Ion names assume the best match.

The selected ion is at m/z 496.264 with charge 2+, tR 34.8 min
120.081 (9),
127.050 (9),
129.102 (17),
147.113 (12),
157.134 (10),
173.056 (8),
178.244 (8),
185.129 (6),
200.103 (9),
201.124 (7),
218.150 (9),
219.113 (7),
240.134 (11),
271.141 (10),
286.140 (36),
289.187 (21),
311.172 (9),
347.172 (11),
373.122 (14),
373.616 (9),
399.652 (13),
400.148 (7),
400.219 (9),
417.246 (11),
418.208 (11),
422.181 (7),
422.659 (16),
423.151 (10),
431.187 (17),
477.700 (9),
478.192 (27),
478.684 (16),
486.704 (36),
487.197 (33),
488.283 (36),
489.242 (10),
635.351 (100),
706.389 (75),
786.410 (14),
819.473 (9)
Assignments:
147.11: y1 +K
218.15: y2 +A
289.19: y3 +A
417.25: y4 +Q
488.28: y5 +A
635.35: y6 +F
706.39: y7 +A
819.47: y8 +L
173.06: b2 +GD
286.14: b3 +L
129.10: y1-18
201.12: y2-17
400.22: y4-17
157.13: LA-28 internal
185.13: LA internal
200.10: AQ internal
219.11: AF internal
271.14: AQA internal
347.17: FAQ internal
418.21: AFAQ internal
120.08: imm(F)
What it could be:
  GDLAFAQAAK, 0.99
Modified residues: none | Calculated monoisotopic mass: 990.5134 Da | Intensity explained: 61% | Bond coverage: 8 of 9

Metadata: The sample comes from Moorella thermoacetica ATCC 39073. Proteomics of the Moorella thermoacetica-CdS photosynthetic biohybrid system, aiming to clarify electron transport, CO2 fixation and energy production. Recorded for this sample: strain: ATCC 39073. The peptides result from digestion with trypsin. Instrument: Orbitrap Fusion Lumos (fragmentation by HCD).